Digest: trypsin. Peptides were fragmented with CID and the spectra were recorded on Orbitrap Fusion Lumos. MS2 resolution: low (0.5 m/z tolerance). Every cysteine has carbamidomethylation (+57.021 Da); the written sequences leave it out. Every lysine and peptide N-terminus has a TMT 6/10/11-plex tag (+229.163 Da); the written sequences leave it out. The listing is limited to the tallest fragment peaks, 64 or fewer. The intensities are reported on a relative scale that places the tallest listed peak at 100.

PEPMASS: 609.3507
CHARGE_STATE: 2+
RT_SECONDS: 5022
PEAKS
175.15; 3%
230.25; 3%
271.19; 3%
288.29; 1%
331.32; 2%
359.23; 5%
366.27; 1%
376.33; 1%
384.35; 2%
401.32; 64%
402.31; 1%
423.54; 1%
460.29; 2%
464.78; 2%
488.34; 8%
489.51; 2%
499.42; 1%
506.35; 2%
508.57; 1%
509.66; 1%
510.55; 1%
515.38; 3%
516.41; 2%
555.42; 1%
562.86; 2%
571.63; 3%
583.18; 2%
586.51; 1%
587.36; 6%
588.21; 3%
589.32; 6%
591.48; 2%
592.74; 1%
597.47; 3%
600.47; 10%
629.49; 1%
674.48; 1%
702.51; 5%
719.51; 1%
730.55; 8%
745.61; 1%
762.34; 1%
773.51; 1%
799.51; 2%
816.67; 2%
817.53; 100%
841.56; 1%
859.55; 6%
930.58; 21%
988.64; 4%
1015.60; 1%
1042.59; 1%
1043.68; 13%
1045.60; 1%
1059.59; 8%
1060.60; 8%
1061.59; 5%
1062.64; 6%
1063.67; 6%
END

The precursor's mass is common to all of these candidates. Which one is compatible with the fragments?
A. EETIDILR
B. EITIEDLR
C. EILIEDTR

Answer: A (EETIDILR).

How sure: 0.99
Fragment ions: b5 = 817.53, y3 = 401.32, b6 = 930.58, b7 = 1043.68, precursor-H2O(2+) = 600.47, y6 = 730.55, b2 = 488.34, b3 = 589.32, y7 = 859.55, b4 = 702.51, b1 = 359.23, y1 = 175.15, y2-NH3 = 271.19, b2 13C = 489.51, y3 13C = 402.31